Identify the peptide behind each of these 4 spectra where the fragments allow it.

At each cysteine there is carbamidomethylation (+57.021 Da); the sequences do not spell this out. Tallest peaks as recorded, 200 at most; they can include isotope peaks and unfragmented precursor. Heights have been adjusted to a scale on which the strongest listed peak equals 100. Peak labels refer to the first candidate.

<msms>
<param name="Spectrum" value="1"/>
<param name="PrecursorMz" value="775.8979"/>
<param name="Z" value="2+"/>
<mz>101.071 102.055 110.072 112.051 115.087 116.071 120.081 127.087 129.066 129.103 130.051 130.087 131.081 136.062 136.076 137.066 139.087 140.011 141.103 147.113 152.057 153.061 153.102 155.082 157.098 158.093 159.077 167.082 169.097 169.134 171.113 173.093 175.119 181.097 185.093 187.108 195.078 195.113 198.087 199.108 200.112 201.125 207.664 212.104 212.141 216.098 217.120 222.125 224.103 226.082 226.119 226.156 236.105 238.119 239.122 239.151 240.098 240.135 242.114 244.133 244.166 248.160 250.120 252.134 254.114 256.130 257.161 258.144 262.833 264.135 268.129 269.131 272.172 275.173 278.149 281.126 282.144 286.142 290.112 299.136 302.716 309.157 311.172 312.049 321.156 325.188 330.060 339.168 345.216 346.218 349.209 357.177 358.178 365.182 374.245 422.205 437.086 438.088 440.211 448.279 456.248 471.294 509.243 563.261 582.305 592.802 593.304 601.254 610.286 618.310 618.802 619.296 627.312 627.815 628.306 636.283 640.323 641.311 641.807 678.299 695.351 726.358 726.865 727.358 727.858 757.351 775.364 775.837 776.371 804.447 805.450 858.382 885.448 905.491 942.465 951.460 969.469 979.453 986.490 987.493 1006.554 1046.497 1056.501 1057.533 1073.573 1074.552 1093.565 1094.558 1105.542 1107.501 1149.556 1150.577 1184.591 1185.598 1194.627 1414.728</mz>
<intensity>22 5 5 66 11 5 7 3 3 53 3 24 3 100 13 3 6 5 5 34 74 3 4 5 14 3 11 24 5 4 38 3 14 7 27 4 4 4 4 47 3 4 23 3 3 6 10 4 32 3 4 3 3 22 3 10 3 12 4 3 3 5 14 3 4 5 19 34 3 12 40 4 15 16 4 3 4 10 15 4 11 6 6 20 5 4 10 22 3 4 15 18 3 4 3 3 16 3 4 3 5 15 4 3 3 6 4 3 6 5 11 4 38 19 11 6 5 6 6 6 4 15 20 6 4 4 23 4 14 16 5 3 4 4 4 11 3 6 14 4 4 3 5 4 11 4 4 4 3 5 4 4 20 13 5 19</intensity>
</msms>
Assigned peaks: 129.103 y1-18, 130.087 y1-17, 147.113 y1, 171.113 a2, 181.097 b2-18, 199.108 b2, 200.112 b2 isotope, 238.119 internal PSA-18, 239.122 internal PSA-18 isotope, 248.160 y2, 256.130 internal PSA, 258.144 a3, 268.129 b3-18, 269.131 b3-18 isotope, 286.142 b3, 339.168 b4-18, 349.209 y3, 357.177 b4, 358.178 b4 isotope, 440.211 b5-18, 448.279 y4, 456.248 internal PSATV, 804.447 y8, 805.450 y8 isotope, 905.491 y9, 1093.565 y11, 1184.591 b13-18, 1185.598 b13-18 isotope, 1194.627 y12
Candidates, best first:
1) TPSATSTTPSATVTTK - very strong

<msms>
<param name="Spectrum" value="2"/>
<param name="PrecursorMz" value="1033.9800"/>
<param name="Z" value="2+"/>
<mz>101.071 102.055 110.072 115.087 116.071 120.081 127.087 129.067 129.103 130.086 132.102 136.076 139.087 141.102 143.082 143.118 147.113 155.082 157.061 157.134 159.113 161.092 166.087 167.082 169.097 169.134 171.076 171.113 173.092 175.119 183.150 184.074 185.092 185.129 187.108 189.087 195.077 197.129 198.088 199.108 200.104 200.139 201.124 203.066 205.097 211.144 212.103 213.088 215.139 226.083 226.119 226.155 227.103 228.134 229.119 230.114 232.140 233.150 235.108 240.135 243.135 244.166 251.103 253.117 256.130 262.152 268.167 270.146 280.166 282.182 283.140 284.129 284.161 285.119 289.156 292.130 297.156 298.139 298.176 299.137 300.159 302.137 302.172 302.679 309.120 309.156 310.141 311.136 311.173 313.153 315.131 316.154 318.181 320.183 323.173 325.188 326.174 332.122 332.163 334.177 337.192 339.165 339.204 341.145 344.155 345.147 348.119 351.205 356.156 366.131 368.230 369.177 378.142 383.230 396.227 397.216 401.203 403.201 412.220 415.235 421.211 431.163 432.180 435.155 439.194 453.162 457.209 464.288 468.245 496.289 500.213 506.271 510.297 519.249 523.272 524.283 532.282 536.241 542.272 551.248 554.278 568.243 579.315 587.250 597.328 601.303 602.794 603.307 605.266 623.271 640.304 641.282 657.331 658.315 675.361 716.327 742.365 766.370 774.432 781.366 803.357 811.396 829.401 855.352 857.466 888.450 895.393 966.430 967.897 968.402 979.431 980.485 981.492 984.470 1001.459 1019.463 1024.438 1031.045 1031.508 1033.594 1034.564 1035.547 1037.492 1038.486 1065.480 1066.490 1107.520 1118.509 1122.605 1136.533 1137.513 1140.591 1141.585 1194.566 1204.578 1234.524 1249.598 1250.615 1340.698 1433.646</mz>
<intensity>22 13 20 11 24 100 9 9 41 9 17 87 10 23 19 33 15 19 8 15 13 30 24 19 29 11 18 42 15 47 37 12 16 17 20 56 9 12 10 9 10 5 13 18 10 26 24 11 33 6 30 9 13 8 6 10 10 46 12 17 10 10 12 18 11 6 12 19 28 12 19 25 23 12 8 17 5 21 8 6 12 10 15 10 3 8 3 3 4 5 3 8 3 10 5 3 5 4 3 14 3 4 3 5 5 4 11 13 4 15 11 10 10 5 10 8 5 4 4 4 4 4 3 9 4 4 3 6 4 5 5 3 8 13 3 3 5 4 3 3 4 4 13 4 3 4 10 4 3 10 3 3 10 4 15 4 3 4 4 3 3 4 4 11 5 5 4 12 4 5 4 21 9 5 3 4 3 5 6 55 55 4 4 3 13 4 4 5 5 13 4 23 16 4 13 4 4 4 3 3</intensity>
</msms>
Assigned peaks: 132.102 y1, 136.076 imm(Y), 143.118 a2, 171.113 b2, 215.139 y2-18, 233.150 y2, 302.172 y3-18, 320.183 y3, 334.177 b3, 403.201 b4-18, 421.211 b4, 536.241 b5, 623.271 b6, 855.352 b8-98, 1136.533 b11-98
Candidates, best first:
1) AVYSDSYS[+79.9663]PIALDSVVSTL - moderate

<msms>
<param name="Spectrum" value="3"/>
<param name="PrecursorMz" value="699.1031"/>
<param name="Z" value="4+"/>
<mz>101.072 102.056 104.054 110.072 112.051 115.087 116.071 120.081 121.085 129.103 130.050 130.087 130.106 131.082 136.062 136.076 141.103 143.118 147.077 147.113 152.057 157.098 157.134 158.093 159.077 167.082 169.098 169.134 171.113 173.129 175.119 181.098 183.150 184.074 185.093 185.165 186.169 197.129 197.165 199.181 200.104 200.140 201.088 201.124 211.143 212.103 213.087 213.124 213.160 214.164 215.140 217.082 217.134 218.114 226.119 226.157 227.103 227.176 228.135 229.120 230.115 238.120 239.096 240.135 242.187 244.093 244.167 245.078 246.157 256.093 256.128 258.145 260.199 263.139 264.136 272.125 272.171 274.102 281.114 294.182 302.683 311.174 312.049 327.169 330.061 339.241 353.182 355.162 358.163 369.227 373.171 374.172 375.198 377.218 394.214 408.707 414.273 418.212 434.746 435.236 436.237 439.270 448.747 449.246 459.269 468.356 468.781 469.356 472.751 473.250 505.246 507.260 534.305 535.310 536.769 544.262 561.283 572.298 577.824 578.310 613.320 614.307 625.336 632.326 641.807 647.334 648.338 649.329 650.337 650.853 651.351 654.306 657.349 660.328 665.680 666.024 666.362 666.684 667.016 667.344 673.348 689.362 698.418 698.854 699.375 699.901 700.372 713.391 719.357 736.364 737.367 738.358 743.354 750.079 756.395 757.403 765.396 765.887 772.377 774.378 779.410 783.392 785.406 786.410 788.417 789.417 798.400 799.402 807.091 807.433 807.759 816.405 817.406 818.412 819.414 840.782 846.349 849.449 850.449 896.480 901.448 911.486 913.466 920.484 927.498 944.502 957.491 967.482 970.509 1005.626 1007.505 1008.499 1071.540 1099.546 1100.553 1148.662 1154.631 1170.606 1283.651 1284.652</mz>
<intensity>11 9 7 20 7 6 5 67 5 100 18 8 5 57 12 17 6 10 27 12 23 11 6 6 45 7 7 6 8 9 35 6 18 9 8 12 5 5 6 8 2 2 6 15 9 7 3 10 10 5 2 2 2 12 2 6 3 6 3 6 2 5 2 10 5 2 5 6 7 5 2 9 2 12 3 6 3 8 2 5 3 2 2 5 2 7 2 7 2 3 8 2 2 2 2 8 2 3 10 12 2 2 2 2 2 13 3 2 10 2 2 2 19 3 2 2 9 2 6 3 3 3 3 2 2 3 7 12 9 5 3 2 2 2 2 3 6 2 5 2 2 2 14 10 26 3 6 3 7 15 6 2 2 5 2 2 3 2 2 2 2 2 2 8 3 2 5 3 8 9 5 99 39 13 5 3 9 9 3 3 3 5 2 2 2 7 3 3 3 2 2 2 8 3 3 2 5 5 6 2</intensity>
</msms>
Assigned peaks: 104.054 imm(M), 131.082 a2, 158.093 y1-17, 159.077 b2, 175.119 y1, 228.135 internal AVG, 238.120 internal PTG-18, 240.135 b3-18, 256.128 internal PTG, 258.145 b3, 272.125 internal VGD, 327.169 internal SAPA, 339.241 internal PLK, 353.182 internal PSAP, 408.707 y8^2, 472.751 y9^2, 473.250 y9^2 isotope, 544.262 y5-17, 561.283 y5, 577.824 y11^2, 614.307 y6-18, 632.326 y6, 657.349 y19^3, 698.854 precursor^4, 719.357 y7, 788.417 y22^3, 798.400 y8-18, 799.402 y8-18 isotope, 816.405 y8, 817.406 y8 isotope, 818.412 y8 2nd isotope, 819.414 y8 3rd isotope, 944.502 y9, 1154.631 y11
Candidates, best first:
1) SAVGDT[+79.9663]VIARPTGMTTPLKPSAPAMSR at M+1 - weak
2) SAVGDTVIARPTGMTT[+79.9663]PLKPSAPAMSR at M+1 - very weak
3) SAVGDTVIARPTGMT[+79.9663]TPLKPSAPAMSR at M+1 - very weak
4) SAVGDTVIARPT[+79.9663]GMTTPLKPSAPAMSR at M+1 - very weak

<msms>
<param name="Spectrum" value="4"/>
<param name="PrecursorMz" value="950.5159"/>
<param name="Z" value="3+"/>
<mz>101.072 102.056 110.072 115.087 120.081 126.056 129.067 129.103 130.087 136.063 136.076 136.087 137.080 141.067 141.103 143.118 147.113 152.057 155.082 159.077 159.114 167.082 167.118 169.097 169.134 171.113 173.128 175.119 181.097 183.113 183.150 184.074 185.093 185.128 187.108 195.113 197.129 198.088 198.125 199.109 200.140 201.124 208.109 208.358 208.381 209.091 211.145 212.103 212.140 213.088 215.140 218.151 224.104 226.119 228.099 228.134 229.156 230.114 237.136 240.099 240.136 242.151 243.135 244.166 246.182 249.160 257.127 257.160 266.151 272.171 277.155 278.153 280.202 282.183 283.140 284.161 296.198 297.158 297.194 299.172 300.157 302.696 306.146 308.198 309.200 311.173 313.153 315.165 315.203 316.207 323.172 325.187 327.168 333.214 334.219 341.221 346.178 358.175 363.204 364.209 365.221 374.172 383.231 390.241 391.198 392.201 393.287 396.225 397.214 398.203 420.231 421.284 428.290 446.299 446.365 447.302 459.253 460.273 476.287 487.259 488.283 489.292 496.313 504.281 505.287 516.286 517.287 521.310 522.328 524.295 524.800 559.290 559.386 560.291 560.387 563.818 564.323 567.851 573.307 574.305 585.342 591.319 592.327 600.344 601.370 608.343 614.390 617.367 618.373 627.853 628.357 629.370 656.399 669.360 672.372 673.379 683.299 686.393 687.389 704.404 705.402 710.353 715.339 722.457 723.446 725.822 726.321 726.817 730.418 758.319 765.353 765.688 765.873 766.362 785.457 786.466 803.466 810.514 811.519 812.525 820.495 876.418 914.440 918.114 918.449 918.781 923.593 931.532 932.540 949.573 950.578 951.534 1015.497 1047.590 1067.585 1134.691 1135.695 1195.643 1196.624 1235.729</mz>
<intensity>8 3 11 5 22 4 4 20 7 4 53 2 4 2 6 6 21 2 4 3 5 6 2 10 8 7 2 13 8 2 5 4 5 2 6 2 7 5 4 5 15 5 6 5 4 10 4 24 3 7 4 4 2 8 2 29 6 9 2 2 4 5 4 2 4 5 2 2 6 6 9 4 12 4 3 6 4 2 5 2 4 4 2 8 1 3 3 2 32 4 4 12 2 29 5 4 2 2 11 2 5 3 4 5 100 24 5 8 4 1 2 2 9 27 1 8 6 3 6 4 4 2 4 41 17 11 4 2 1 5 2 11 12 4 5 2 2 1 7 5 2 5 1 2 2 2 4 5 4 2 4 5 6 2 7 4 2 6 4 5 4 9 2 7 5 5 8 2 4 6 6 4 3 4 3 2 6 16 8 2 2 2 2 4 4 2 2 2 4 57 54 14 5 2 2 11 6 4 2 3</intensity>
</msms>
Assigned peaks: 101.072 a1, 102.056 imm(E), 129.103 y1-18, 130.087 y1-17, 147.113 y1, 198.125 a2, 200.140 y2-18, 201.124 y2-17, 208.109 b2-18, 209.091 b2-17, 218.151 y2, 226.119 b2, 297.194 y3-18, 306.146 b3-17, 315.203 y3, 316.207 y3 isotope, 323.172 b3, 428.290 y4, 516.286 b5-17, 517.287 b5-17 isotope, 567.851 y11^2, 614.390 y6, 629.370 b6-17, 730.418 b7-17, 803.466 y16^2, 810.514 y8, 811.519 y8 isotope, 812.525 y8 2nd isotope, 914.440 b8, 923.593 y9, 1134.691 y11, 1135.695 y11 isotope, 1235.729 y12
Candidates, best first:
1) QPPPLITS[+79.9663]LQSAGLETPNLPVSVLPAK at M+2 - weak
2) QPPPLITSLQS[+79.9663]AGLETPNLPVSVLPAK at M+2 - very weak
3) QPPPLIT[+79.9663]SLQSAGLETPNLPVSVLPAK at M+2 - very weak
4) QPPPLITSLQSAGLET[+79.9663]PNLPVSVLPAK at M+2 - very weak

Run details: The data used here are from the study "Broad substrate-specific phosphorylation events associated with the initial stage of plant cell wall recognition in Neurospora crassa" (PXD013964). Organism(s): Neurospora crassa. Digestion enzyme: trypsin. Acquired on Q Exactive.